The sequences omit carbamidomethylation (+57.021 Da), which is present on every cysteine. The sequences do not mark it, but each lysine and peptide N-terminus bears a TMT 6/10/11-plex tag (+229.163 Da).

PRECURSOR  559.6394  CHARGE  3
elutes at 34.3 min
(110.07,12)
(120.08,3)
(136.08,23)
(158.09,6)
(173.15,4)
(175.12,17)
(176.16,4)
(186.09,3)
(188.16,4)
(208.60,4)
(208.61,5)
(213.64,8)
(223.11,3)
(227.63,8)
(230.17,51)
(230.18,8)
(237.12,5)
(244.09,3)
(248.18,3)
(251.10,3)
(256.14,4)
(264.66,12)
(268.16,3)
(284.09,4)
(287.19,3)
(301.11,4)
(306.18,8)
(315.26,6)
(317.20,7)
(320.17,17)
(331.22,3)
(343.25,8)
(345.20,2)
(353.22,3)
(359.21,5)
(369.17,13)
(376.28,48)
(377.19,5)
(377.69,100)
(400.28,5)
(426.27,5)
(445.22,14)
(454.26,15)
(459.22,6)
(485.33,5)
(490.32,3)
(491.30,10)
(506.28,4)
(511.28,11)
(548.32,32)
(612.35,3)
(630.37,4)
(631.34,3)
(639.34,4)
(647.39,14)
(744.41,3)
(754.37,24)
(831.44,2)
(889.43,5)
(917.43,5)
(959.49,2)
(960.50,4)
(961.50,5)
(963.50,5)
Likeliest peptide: SHGQDYLVGN[Deamidated]K 0.99
Monoisotopic mass: 1675.8935 Da | Precursor error: +1.7 ppm | Bond coverage: 10 of 10 | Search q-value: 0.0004 | Precursor neutral mass: 1675.896 Da | Residues whose order the peaks leave open: none
Labelled peaks: 110.07 immonium H | 136.08 immonium Y | 158.09 GQ-CO internal | 186.09 GQ internal | 227.63 b2^2 | 230.17 whole tag | 244.09 QD internal | 256.14 b3^2 | 301.11 GQD internal | 317.20 b1 | 320.17 b4^2 | 369.17 b5-NH3^2 | 376.28 y1 | 377.69 b5^2 | 426.27 a2 | 454.26 b2 | 459.22 b6^2 | 491.30 y2 | 511.28 b3 | 548.32 y3 | 630.37 y4-NH3 | 639.34 b4 | 647.39 y4 | 754.37 b5 | 889.43 a6 | 917.43 b6

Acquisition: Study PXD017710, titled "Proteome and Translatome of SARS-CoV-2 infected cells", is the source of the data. The origin of the sample is Homo sapiens. Experimental condition: run type: fraction series; material: cells; fraction: 3. The protein sample was treated with trypsin for digestion. Spectra from Q Exactive HF, fragmentation method HCD.